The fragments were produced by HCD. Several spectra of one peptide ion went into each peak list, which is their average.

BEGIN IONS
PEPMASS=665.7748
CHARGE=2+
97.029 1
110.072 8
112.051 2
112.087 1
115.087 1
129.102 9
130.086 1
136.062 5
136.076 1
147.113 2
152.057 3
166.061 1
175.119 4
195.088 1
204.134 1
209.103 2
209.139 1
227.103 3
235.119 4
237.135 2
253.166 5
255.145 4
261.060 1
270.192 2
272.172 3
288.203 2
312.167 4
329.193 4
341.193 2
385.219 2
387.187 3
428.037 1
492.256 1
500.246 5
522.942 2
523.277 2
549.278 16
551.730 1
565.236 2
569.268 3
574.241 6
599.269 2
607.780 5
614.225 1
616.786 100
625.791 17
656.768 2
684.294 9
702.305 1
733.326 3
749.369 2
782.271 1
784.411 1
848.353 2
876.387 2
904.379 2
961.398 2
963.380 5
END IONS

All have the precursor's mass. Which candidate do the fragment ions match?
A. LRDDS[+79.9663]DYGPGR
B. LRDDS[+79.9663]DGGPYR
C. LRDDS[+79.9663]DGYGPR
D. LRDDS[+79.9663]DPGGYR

The answer is LRDDS[+79.9663]DGYGPR, option C. b and y ions matched in the spectrum: 7 for A, 7 for B, 9 for C and 6 for D.

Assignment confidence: very strong
Explained peaks: [(112.09, "imm R-NH3"), (136.08, "imm Y"), (175.12, "y1"), (253.17, "b2-NH3"), (255.15, "y2-NH3"), (270.19, "b2"), (272.17, "y2"), (312.17, "y3-NH3"), (329.19, "y3"), (385.22, "b3"), (492.26, "y4"), (500.25, "b4"), (549.28, "y5"), (569.27, "b5-H3PO4"), (616.79, "precursor-H3PO4(2+)"), (656.77, "precursor-H2O(2+)"), (684.29, "b6-H3PO4"), (733.33, "y7-H3PO4"), (782.27, "b6"), (848.35, "y8-H3PO4"), (904.38, "b8-H3PO4"), (961.40, "b9-H3PO4"), (963.38, "y9-H3PO4")]